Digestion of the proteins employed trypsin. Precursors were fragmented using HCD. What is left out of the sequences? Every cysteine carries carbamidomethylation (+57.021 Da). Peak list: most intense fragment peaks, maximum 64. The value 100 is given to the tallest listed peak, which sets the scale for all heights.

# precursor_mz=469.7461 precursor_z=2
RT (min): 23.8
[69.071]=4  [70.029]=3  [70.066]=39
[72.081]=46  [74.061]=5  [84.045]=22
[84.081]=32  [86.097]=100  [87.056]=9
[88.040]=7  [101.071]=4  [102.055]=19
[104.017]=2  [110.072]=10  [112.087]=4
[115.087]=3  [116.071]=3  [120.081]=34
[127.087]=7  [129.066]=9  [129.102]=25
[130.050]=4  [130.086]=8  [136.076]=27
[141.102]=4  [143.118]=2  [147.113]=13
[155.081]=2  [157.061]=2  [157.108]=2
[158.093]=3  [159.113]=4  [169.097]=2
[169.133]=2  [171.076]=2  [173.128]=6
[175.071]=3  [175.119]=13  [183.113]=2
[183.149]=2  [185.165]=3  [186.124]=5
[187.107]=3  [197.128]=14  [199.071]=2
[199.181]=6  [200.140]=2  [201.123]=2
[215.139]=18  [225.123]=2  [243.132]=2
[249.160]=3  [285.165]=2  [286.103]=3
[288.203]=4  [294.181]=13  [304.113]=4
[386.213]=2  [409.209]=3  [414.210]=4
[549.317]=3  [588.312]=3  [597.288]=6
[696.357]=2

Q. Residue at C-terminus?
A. K (lysine).

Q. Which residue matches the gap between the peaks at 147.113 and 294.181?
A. The spacing comes out at 147.068. That corresponds to phenylalanine (F), residue mass 147.068.

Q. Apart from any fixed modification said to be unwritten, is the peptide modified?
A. Modifications to report: none.

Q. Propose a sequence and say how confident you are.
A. EIVSTDFK
Match confidence: probable, 95%

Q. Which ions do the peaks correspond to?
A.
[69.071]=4[?]  [70.029]=3[?]  [70.066]=39[?]
[72.081]=46[immonium V]  [74.061]=5[immonium T]  [84.045]=22[immonium E-H2O]
[84.081]=32[immonium K-NH3]  [86.097]=100[immonium L/I]  [87.056]=9[?]
[88.040]=7[immonium D]  [101.071]=4[?]  [102.055]=19[a1+]
[104.017]=2[?]  [110.072]=10[?]  [112.087]=4[?]
[115.087]=3[?]  [116.071]=3[?]  [120.081]=34[immonium F]
[127.087]=7[?]  [129.066]=9[?]  [129.102]=25[y1-H2O+]
[130.050]=4[?]  [130.086]=8[y1-NH3+]  [136.076]=27[?]
[141.102]=4[?]  [143.118]=2[?]  [147.113]=13[y1+]
[155.081]=2[?]  [157.061]=2[?]  [157.108]=2[?]
[158.093]=3[?]  [159.113]=4[internal-VS-CO]  [169.097]=2[internal-VS-H2O]
[169.133]=2[?]  [171.076]=2[?]  [173.128]=6[?]
[175.071]=3[?]  [175.119]=13[?]  [183.113]=2[?]
[183.149]=2[?]  [185.165]=3[?]  [186.124]=5[?]
[187.107]=3[internal-VS]  [197.128]=14[?]  [199.071]=2[?]
[199.181]=6[?]  [200.140]=2[?]  [201.123]=2[?]
[215.139]=18[a2+]  [225.123]=2[b2-H2O+]  [243.132]=2[b2+]
[249.160]=3[?]  [285.165]=2[?]  [286.103]=3[internal-STD-H2O]
[288.203]=4[?]  [294.181]=13[y2+]  [304.113]=4[internal-STD]
[386.213]=2[?]  [409.209]=3[y3+]  [414.210]=4[?]
[549.317]=3[?]  [588.312]=3[?]  [597.288]=6[y5+]
[696.357]=2[y6+]

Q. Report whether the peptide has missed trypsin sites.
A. None.